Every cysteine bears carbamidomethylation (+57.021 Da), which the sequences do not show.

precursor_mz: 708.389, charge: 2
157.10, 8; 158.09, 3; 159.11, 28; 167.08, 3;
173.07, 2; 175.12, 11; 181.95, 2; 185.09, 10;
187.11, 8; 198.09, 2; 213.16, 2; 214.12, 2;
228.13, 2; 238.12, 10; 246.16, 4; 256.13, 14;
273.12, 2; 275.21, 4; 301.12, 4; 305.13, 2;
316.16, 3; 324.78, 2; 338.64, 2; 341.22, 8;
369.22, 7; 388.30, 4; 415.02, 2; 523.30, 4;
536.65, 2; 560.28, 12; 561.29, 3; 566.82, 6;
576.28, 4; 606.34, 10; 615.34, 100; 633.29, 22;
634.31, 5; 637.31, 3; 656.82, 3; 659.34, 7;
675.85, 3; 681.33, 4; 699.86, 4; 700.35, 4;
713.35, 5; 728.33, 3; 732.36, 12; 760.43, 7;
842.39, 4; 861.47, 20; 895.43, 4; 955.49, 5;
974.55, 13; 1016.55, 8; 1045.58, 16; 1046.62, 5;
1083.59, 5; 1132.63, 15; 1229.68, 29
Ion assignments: 275.21 = y2; 388.30 = y3; 760.43 = y6; 861.47 = y7; 974.55 = y8; 1045.58 = y9; 523.30 = y9^2; 1132.63 = y10; 566.82 = y10^2; 1229.68 = y11; 615.34 = y11^2; 187.11 = b2; 606.34 = y11-H2O^2; 159.11 = a2; 157.10 = internal PS-CO; 167.08 = internal PS-H2O; 185.09 = internal PS; 238.12 = internal PSA-H2O; 256.13 = internal PSA; 369.22 = internal PSAL
Best match: SVPSALTQDELKK
Est. probability: 99%
Mods: none; Elemental formula: C61H106N16O22; Calculated monoisotopic mass: 1414.7668 Da; Bond coverage: 8 of 12; Specificity: one end was not made by the enzyme; Stretches of unproven order: S1-V2, Q8-E10

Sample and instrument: The sample was taken from Nicotiana benthamiana. The sample: material: leaf; treatment: biotin labelling; time: 30 min; extract: streptavidin enrichment of biotinylated proteins. For digestion, trypsin was used. The mass spectrometer used was Q Exactive, with HCD as the fragmentation method.